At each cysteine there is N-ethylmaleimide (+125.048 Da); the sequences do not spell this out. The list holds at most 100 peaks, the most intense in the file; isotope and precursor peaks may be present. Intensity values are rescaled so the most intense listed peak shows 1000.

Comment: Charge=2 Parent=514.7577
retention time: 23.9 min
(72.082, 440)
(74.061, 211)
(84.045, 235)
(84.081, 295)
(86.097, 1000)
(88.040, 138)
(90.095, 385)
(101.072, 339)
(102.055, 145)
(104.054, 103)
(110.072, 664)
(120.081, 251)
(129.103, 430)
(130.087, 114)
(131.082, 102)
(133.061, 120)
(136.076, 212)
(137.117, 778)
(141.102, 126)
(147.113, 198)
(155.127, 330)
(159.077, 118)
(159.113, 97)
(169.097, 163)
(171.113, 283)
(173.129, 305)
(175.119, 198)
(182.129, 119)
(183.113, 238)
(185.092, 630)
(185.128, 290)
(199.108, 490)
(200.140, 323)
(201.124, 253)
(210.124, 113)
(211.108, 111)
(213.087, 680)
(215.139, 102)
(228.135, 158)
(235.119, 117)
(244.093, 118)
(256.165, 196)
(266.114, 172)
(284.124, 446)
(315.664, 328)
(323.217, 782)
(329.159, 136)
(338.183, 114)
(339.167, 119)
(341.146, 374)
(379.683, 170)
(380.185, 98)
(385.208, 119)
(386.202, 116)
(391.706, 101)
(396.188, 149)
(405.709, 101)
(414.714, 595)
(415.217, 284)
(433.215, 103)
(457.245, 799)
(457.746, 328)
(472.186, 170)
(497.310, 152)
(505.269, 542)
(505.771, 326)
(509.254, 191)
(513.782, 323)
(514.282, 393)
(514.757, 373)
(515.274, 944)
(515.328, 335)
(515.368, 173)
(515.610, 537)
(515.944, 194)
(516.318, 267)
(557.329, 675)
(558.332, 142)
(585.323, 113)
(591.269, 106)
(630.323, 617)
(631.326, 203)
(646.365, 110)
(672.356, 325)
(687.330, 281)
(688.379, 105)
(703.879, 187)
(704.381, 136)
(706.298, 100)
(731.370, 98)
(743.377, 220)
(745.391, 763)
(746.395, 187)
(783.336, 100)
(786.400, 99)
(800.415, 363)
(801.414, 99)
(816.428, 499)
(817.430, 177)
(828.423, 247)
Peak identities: 155.13 y1 +K[+8.0142], 323.22 y3 +PA, 557.33 y5 +PH, 745.39 y7 +GM, 816.43 y8 +A, 457.25 y9^2 +P, 213.09 b2 +DP, 284.12 b3 +A, 341.15 b4 +G, 472.19 b5 +M, 706.30 b7 +PH, 137.12 y1-H2O, 266.11 b3-H2O, 88.04 a1, 185.09 a2, 514.76 prec^2, 591.27 internal PAGMPH, 104.05 imm M, 110.07 imm H, 457.75 y9^2 13C, 558.33 y5 13C, 746.40 y7 13C, 817.43 y8 13C
Sequence: DPAGMPHPAK[+8.0142]
Confidence in the match: 99%
Close rivals: none
PTMs: a heavy SILAC label on K10
Elemental formula: C38[13C]6H69N11[15N]2O13S
Share of listed intensity explained: 34%
Backbone bonds with an ion: 7 of 9
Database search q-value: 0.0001
Observed mass: 1027.501 Da
Residues the ladder does not order: P6-H7, P8-A9

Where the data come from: The sample was taken from Drosophila melanogaster. Conditions of this sample: strain: S2R+; material: cells; silac mix: Hakai knockdown (heavy) vs lacZ control knockdown (light), forward. Protease for the digest: trypsin. MS2 spectra: HCD, acquired on Q Exactive Plus.